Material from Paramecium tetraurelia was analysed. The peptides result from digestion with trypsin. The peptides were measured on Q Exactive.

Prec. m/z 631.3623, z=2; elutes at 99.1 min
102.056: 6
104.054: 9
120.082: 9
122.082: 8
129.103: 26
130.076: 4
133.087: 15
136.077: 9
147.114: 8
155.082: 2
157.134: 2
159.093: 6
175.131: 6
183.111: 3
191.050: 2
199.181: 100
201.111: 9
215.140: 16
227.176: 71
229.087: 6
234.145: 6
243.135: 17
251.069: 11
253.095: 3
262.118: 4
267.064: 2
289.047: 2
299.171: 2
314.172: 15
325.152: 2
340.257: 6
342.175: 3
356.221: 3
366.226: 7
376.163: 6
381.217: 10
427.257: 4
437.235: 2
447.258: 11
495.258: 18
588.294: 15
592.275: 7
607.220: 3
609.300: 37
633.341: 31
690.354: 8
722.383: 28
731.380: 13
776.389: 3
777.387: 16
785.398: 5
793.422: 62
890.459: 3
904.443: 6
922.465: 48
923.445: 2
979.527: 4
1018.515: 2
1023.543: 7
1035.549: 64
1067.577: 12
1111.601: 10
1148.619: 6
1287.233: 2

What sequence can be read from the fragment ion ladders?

From precursor m/z 631.3623 and charge 2+, the neutral mass comes to 1260.710 Da.

The y-ion series, read from the C-terminus, with a start of 19.018 (water plus a proton):
y1 147.114: +128.096 = K
y2 234.145: +87.031 = S
y3 381.217: +147.072 = F
y4 495.258: +114.041 = N
y5 609.300: +114.042 = N
y6 722.383: +113.083 = L/I
y7 793.422: +71.039 = A
y8 922.465: +129.043 = E
y9 1035.549: +113.084 = L/I
Spacing between the final y ion and MH+: 226.17 = perhaps L/I + L/I

b series, read from the N-terminus, beginning at a proton (1.007):
b2 227.176: +226.169 = perhaps L/I + L/I
b3 340.257: +113.081 = L/I

So far the sequence reads [gap 226.169]LEALNNFSK, with masses in place of the unread parts. L stands for leucine or isoleucine, which have the same mass.

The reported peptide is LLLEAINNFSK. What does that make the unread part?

LL weighs 226.168, for the gap of 226.169.
Peptide mass: 1260.708 Da (calculated).

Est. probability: 0.99
Fragment assignments:
y1 147.11
y2 234.15
y3 381.22
y4 495.26
y5 609.30
y6 722.38
y7 793.42
y8 922.47
y9 1035.55
b2 227.18
b3 340.26
y1-H2O 129.10
y5-NH3 592.28
y7-NH3 776.39
y9-NH3 1018.52
a2 199.18
LE-CO internal 215.14
LE internal 243.14
NF internal 262.12
AIN internal 299.17
LEA internal 314.17
INN internal 342.18
LLE internal 356.22
NNF internal 376.16
LLEA internal 427.26
Imm-E 102.06
Imm-F 120.08